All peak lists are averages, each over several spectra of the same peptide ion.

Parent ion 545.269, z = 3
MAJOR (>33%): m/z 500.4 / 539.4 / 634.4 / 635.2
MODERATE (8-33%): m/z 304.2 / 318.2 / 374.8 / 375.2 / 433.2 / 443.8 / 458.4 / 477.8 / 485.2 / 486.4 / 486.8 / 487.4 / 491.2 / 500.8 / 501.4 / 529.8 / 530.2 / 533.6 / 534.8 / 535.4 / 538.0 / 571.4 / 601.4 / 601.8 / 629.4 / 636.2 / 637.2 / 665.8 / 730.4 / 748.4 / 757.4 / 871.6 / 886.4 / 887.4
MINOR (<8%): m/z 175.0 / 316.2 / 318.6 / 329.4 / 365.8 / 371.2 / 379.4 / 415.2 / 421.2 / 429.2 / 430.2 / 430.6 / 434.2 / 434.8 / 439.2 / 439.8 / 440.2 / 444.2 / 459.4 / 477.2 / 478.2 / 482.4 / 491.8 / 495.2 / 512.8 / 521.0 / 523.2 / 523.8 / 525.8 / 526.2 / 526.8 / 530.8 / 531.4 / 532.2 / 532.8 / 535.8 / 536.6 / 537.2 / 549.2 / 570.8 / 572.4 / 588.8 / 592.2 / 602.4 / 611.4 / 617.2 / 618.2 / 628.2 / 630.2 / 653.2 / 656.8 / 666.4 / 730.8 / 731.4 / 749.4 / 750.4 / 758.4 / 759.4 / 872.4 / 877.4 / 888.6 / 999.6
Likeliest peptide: KVTELGEELSDEER
Certainty: 99%
Other contenders: none found
Mods: none | Calculated monoisotopic mass: 1632.7843 Da | Intensity explained: 46%
Ions assigned: 304.2: y2 | 318.2: y5++ | 374.8: y6++ | 415.2: y3-H2O | 433.2: y3 | 434.2: y3 isotope | 439.2: y7++ | 443.8: b8++ | 458.4: b4 | 500.4: b9++ | 534.8: b10-H2O++ | 539.4: precursor-H2O+++ | 571.4: b5 | 572.4: b5 isotope | 588.8: y10++ | 601.4: b11++ | 611.4: b6-NH3 | 635.2: y5 | 636.2: y5 isotope | 665.8: b12++ | 730.4: b13++ or y6-H2O | 748.4: y6 | 749.4: y6 isotope | 757.4: b7 | 877.4: y7 | 886.4: b8 | 887.4: b8 isotope | 999.6: b9

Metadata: The sample originates from Danio rerio. Fragmentation by CID. Low-resolution MS/MS; allow 0.5 m/z on fragment masses.